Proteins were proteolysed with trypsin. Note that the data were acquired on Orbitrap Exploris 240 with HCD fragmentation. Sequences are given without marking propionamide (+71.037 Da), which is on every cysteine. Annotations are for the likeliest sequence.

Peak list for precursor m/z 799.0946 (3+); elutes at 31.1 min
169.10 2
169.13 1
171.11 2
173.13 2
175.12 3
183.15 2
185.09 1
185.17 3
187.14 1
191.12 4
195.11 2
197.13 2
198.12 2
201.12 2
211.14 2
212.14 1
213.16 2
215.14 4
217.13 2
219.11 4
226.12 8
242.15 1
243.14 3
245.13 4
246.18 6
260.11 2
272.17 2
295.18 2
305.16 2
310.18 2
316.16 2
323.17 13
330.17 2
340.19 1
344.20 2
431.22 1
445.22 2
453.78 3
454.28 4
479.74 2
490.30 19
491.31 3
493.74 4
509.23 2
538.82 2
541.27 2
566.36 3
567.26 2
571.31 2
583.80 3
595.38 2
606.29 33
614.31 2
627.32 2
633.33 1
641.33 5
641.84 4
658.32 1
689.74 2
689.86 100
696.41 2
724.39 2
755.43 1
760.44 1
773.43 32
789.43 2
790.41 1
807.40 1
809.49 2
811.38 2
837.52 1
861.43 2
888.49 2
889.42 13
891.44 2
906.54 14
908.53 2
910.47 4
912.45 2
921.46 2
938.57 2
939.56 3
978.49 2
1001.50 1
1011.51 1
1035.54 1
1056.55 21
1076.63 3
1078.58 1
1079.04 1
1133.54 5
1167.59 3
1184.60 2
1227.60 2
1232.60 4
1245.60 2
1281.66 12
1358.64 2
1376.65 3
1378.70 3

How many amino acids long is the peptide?
22 residues.

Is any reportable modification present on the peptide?
Modifications to report: none.

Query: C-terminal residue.
It is lysine (K).

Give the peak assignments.
- y4, 454.28
- y6, 696.41
- y7, 809.49
- y8, 906.54
- y8^2, 453.78
- b2, 243.14
- b9, 910.47
- b10, 1011.51
- b13, 1376.65
- b20^2, 1056.55
- b12-H2O, 1227.60
- b12-H2O^2, 614.31
- b13-H2O, 1358.64
- a2, 215.14

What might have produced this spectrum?
IEGSSSHLVTFSMLPLEIGLHK
ID confidence: very strong

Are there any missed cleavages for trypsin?
No.